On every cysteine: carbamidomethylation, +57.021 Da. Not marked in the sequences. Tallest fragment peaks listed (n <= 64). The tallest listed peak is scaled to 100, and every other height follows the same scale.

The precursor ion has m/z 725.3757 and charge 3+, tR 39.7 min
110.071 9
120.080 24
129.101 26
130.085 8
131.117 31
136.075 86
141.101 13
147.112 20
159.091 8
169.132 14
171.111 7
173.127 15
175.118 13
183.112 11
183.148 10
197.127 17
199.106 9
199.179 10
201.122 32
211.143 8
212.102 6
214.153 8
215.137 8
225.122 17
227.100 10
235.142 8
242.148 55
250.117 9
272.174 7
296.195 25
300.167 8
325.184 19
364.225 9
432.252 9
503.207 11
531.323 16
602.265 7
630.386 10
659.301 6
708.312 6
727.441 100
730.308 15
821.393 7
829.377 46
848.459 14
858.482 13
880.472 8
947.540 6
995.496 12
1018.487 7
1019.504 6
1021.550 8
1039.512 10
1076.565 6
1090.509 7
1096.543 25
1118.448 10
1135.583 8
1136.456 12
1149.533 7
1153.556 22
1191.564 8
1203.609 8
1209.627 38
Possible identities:
* TAYEHGAVPLNYMPVVGVTR: 99%
Modifications: none; Calculated monoisotopic mass: 2173.0990 Da; Mass error: +2.9 ppm; Intensity explained: 41%; Bonds covered: 10 of 19; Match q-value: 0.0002; Neutral mass: 2173.105 Da; Residues the ladder does not order: T1-A7, P9-L10, G17-T19
Fragment annotation: immonium H at 110.07; immonium Y at 136.08; y1 at 175.12; internal PVV at 296.20; internal PLN at 325.18; y7++ at 364.23; y4 at 432.25; y5 at 531.32; y6 at 630.39; y7 at 727.44; b7 at 730.31; b8 at 829.38; y8 at 858.48; y9 at 1021.55; b10 at 1039.51; y10 at 1135.58; b11 at 1153.56

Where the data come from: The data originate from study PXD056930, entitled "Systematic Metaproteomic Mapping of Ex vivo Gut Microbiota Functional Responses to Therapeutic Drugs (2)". The study tests how 312 therapeutic compounds affect the metaproteomes of six ex vivo cultured human gut microbiota, looking at functional redundancy and antimicrobial resistance proteins. This deposit holds two label-free runs from the drug-screen plates. Experimental condition: organism: human gut metagenome; material: feces (ex vivo cultured gut microbiota). Protease used: trypsin. Precursors were fragmented using HCD; instrument: Orbitrap Exploris 480.